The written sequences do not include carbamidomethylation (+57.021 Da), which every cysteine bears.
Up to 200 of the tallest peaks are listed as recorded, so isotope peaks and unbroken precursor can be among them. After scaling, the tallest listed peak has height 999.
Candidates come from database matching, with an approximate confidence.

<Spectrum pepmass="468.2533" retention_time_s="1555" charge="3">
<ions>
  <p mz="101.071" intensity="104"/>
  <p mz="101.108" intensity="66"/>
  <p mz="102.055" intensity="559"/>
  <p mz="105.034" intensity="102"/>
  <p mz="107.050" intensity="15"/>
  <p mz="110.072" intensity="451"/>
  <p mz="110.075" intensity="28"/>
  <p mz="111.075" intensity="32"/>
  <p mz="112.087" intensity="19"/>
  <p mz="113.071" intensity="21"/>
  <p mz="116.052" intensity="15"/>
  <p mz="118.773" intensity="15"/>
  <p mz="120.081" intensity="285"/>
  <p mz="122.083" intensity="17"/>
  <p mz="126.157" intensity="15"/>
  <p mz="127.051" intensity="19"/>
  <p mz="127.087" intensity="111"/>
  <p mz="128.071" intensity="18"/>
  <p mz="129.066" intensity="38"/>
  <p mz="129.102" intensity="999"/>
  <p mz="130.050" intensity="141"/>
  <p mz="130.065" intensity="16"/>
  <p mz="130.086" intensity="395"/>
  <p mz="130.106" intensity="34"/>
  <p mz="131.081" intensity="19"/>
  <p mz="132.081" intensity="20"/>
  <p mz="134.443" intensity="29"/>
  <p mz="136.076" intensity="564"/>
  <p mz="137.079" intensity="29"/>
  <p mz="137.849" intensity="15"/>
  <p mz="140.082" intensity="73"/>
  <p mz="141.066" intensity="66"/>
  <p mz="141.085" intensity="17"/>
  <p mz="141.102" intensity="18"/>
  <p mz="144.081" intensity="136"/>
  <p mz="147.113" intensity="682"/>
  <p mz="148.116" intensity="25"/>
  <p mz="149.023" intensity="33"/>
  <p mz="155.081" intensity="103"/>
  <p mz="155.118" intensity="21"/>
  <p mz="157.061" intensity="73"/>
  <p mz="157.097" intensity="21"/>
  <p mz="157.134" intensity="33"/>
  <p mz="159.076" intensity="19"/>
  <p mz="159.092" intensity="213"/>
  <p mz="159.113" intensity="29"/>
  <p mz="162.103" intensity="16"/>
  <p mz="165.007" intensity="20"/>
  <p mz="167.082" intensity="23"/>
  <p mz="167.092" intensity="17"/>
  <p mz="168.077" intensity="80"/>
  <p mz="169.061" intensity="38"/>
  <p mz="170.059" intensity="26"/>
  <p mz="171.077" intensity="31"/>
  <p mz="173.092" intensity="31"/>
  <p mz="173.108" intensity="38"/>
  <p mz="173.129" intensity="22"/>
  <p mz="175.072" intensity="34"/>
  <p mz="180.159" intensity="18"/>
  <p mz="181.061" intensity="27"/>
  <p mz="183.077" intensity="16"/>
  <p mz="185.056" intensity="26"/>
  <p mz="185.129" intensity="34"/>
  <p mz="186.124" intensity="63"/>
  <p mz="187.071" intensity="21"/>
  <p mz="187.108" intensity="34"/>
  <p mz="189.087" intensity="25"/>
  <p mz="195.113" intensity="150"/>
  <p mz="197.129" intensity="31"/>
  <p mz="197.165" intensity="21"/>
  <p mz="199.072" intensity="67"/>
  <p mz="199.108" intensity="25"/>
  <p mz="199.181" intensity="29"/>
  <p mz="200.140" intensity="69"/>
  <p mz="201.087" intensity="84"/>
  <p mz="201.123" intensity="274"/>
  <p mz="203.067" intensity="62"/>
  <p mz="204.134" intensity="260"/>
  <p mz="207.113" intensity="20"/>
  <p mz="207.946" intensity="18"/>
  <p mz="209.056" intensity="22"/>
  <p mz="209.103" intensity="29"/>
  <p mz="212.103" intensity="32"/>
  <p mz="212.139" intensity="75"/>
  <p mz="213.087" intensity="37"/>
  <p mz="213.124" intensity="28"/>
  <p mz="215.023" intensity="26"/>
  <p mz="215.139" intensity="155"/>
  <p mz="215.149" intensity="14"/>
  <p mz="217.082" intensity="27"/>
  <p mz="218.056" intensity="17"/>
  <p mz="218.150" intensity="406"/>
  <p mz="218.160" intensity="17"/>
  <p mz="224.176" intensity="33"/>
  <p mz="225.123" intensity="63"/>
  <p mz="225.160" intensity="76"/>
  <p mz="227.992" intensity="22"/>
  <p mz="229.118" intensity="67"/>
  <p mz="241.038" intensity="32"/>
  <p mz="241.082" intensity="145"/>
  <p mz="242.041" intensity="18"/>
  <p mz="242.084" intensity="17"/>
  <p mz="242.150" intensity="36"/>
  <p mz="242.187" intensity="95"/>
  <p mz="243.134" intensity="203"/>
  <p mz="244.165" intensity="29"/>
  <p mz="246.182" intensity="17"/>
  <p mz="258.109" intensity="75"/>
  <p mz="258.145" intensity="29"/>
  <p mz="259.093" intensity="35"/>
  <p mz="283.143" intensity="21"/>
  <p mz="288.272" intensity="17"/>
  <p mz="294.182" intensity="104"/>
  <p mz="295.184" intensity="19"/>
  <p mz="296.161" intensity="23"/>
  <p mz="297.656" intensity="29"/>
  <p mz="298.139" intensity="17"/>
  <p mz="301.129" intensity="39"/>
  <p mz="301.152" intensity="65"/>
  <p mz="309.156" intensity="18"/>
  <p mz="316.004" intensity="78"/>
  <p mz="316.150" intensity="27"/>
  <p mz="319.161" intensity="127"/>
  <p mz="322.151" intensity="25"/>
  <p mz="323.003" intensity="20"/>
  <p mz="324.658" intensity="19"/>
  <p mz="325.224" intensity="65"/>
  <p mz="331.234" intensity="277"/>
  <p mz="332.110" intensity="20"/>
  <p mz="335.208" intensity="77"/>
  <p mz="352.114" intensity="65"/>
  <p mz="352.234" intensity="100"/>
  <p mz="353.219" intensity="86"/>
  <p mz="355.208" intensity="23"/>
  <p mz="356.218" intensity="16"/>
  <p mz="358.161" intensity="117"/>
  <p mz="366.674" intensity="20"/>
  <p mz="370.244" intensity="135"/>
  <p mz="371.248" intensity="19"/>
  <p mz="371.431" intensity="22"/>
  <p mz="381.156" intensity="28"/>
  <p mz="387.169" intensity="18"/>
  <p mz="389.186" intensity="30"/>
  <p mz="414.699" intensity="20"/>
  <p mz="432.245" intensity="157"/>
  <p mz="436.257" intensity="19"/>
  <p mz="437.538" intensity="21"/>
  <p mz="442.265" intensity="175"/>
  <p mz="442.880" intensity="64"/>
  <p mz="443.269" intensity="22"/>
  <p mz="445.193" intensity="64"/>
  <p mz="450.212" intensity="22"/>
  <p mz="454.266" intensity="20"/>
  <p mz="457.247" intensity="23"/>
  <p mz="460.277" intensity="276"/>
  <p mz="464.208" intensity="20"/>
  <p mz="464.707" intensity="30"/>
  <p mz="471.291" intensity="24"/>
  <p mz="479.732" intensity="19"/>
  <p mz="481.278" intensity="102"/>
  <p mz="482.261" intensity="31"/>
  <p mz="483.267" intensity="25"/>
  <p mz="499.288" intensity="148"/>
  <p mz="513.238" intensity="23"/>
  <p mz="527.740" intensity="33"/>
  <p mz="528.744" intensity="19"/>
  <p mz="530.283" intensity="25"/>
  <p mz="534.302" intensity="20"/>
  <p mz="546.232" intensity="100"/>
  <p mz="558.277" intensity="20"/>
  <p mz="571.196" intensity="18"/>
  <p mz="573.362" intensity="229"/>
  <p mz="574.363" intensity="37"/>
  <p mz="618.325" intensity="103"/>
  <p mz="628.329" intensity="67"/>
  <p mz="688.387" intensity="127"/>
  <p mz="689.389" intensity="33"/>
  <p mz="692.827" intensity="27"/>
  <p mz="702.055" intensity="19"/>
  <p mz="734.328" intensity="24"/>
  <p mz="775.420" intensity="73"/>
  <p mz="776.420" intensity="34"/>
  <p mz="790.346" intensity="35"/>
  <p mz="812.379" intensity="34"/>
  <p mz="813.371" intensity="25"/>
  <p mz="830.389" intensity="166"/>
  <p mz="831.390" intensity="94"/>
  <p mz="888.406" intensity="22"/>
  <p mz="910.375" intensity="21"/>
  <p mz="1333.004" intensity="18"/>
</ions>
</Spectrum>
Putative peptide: KLQEESDLELAK (confident, 99%)
Mass error: +2.1 ppm; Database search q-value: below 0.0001; Observed mass: 1401.738 Da
Peaks accounted for: 129.102 [y1-H2O] | 147.113 [y1] | 102.055 [Imm-E] | 218.150 [y2] | 130.086 [y1-NH3] | 331.234 [y3] | 460.277 [y4] | 201.123 [y2-NH3] | 573.362 [y5] | 442.265 [y4-H2O] | 830.389 [b7] | 499.288 [b4] | 370.244 [b3] | 688.387 [y6] | 358.161 [int. DLE] | 101.071 [Imm-Q] | 481.278 [b4-H2O] | 352.234 [b3-H2O] | 242.187 [b2] | 831.390 [b7 13C] | 353.219 [b3-NH3] | 225.160 [b2-NH3] | 775.420 [y7] | 200.140 [y2-H2O] | 628.329 [b5] | 101.108 [a1] | 445.193 [int. ESDL] | 574.363 [y5 13C] | 812.379 [b7-H2O] | 776.420 [y7 13C] | 224.176 [b2-H2O] | 689.389 [y6 13C] | 482.261 [b4-NH3] | 316.150 [int. SDL] | 148.116 [y1 13C] | 471.291 [a4] | 443.269 [y4-H2O 13C] | 332.110 [int. ESD] | 371.248 [b3 13C] | 298.139 [int. SDL-H2O] | 356.218 [int. LEL]

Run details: Source organism: Mus musculus. Sample conditions: fraction: SAX fraction pH 3. Peptides were produced with trypsin as the protease. The method of fragmentation was HCD.